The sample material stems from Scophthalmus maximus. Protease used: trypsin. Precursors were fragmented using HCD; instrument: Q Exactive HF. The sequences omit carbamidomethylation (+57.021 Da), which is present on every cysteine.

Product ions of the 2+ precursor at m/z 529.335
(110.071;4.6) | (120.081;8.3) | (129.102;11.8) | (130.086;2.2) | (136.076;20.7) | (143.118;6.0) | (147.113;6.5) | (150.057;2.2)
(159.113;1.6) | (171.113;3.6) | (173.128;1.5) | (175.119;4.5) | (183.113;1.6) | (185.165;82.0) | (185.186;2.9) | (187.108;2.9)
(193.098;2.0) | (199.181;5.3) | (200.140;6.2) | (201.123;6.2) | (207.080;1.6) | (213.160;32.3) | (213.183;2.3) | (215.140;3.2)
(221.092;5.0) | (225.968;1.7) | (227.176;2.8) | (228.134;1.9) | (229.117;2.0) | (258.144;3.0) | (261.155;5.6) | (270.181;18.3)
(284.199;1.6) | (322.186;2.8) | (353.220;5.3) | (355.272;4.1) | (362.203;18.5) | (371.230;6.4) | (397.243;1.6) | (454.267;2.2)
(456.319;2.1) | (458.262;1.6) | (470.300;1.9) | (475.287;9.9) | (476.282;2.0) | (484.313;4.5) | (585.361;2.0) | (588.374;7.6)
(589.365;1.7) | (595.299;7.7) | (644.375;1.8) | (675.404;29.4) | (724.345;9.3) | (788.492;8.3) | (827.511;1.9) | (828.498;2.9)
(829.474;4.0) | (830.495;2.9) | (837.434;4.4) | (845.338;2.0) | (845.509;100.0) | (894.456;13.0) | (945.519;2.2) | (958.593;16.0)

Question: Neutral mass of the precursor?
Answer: 1056.655 Da, which is the difference m/z − 1.00728 multiplied by 2.

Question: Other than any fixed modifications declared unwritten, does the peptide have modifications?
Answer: No modifications to list.

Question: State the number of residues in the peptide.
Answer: The peptide is 10 residues long.

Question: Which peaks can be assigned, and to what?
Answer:
129.102: y1-18
130.086: y1-17
143.118: int(LG-28)
147.113: y1
171.113: int(LG)
173.128: int(LS-28)
183.113: int(LS-18)
185.165: a2
199.181: int(LI-28)
201.123: int(LS)
213.160: b2
215.140: int(IT)
227.176: int(LI)
258.144: int(GLS)
261.155: y2
270.181: b3
284.199: int(LGL)
362.203: y3
371.230: int(LGLS)
458.262: y4-17
470.300: b5
475.287: y4
588.374: y5
675.404: y6
788.492: y7
845.509: y8
958.593: y9

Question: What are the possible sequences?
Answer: VLGLSLITNK - 99%

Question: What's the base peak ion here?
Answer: What appears at m/z 845.509 is y8, namely the last 8 residues (GLSLITNK), charge 1+.

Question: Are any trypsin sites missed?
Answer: None.

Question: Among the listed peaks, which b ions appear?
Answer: b2, b3 and b5.

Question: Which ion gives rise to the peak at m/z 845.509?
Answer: The m/z 845.509 peak is y8, meaning the last 8 residues (GLSLITNK), charge 1+.